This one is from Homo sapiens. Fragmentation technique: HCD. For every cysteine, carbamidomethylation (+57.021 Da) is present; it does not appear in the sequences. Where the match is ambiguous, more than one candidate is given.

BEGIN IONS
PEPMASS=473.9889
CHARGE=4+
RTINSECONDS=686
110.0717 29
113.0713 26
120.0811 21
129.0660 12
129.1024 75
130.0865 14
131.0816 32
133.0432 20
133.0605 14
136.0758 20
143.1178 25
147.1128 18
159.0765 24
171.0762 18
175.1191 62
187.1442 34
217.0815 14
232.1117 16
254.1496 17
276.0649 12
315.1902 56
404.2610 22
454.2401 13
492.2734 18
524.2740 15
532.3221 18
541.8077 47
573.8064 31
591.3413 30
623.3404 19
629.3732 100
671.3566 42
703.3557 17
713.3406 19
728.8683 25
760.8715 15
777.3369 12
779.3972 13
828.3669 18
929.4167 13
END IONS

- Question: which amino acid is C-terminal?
  Residue: arginine (R).

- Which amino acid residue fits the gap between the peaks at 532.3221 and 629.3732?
  Observed difference: 97.0511. Matching residue: proline (P). Residue mass: 97.0528.

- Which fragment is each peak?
  y1 +R at 175.1191, y3 +TK at 404.2610, y4 +Q at 532.3221, y5 +P at 629.3732, y5^2+ at 315.1902, y8^2+ +M[Oxidation]RD at 524.2740, y9^2+ +V at 573.8064, y10^2+ +V at 623.3404, y11^2+ +C at 703.3557, y12^2+ +D at 760.8715, b2 +GT at 159.0765, y8-CH4SO^2+ at 492.2734, y9-CH4SO^2+ at 541.8077, y10-CH4SO^2+ at 591.3413, y11-CH4SO^2+ at 671.3566, y12-CH4SO^2+ at 728.8683, b3-H2O at 254.1496, a2 at 131.0816, int. TD at 217.0815, int. DC at 276.0649, imm C(cam) at 133.0432

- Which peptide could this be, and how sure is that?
  GTLTDCVVM[Oxidation]RDPQTKR
Est. probability: 99%

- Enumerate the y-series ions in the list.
  y1, y3, y4, y5, y8, y9, y10, y11 and y12.

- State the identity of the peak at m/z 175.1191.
  m/z 175.1191: y1, the last residue (R), charge 1+.